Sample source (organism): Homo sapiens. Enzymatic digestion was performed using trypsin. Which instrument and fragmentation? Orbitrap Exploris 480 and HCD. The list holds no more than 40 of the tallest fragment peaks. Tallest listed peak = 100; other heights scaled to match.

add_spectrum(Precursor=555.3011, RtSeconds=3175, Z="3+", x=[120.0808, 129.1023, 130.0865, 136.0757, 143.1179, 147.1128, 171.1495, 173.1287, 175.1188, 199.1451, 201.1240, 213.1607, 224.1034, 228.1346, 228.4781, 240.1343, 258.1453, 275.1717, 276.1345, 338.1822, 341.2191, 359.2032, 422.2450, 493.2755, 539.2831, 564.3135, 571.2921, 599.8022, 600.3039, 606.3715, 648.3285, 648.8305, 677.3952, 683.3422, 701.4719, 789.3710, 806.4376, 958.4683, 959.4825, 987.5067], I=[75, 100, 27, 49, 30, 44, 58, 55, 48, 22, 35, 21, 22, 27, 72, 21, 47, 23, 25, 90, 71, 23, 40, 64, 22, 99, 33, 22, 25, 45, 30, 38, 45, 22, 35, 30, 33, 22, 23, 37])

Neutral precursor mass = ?
1662.881 Da [(m/z − 1.00728) × 3].

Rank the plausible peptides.
VVKDLSSEELAAFQK - 0.99

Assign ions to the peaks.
[(147.1128, "y1+ +K"), (275.1717, "y2+ +Q"), (422.2450, "y3+ +F"), (493.2755, "y4+ +A"), (564.3135, "y5+ +A"), (677.3952, "y6+ +L"), (806.4376, "y7+ +E"), (199.1451, "b2+ +VV"), (987.5067, "b9+"), (129.1023, "y1-H2O+"), (130.0865, "y1-NH3+"), (258.1453, "y2-NH3+"), (171.1495, "a2+"), (120.0808, "immonium F")]